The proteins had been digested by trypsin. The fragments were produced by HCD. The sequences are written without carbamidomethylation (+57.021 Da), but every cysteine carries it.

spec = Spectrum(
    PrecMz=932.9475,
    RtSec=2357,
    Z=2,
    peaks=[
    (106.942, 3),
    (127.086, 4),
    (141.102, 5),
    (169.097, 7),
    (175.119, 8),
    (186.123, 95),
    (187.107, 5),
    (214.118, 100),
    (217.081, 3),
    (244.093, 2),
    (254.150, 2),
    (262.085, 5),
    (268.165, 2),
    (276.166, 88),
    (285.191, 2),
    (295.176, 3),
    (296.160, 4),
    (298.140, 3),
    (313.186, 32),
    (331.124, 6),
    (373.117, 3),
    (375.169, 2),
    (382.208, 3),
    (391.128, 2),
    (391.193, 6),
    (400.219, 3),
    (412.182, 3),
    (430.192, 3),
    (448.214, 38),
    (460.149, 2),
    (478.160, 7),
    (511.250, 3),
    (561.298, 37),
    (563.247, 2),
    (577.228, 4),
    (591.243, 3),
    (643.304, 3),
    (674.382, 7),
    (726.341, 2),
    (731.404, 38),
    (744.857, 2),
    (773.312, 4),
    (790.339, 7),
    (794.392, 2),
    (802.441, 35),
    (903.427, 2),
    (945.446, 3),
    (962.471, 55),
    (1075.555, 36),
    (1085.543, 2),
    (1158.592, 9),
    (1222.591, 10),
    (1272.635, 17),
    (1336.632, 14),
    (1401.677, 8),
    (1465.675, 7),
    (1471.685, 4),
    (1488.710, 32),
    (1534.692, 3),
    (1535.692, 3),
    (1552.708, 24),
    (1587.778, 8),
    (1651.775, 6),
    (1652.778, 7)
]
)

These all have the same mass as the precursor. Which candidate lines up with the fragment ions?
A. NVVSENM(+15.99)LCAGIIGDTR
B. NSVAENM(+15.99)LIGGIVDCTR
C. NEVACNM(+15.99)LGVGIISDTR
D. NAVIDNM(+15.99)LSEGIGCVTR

Candidate A. Count the b and y ions that match: 21 for A, 2 for B, 5 for C and 2 for D.

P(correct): 0.99
Matched peaks: {"internal VS-H2O": 169.097, "y1": 175.119, "a2": 186.123, "internal VS": 187.107, "b2": 214.118, "internal SE": 217.081, "internal EN": 244.093, "internal NM(+15.99)": 262.085, "y2": 276.166, "a3": 285.191, "b3-H2O": 295.176, "b3-NH3": 296.160, "b3": 313.186, "internal SEN": 331.124, "internal ENM(+15.99)-H2O": 373.117, "internal NM(+15.99)L": 375.169, "b4-H2O": 382.208, "internal ENM(+15.99)": 391.128, "y3": 391.193, "b4": 400.219, "internal VSEN": 430.192, "y4": 448.214, "internal SENM(+15.99)": 478.160, "b5-H2O": 511.250, "y5": 561.298, "b6": 643.304, "y6": 674.382, "b7-CH4SO": 726.341, "y7": 731.404, "b7-NH3": 773.312, "b7": 790.339, "y8": 802.441, "b8": 903.427, "y9-NH3": 945.446, "y9": 962.471, "y10": 1075.555, "y11-CH4SO": 1158.592, "y11": 1222.591, "y12-CH4SO": 1272.635, "y12": 1336.632, "y13-CH4SO": 1401.677, "y13": 1465.675, "y14-CH4SO": 1488.710, "y14-H2O": 1534.692, "y14-NH3": 1535.692, "y14": 1552.708, "y15-CH4SO": 1587.778, "y15": 1651.775, "y15 isotope": 1652.778}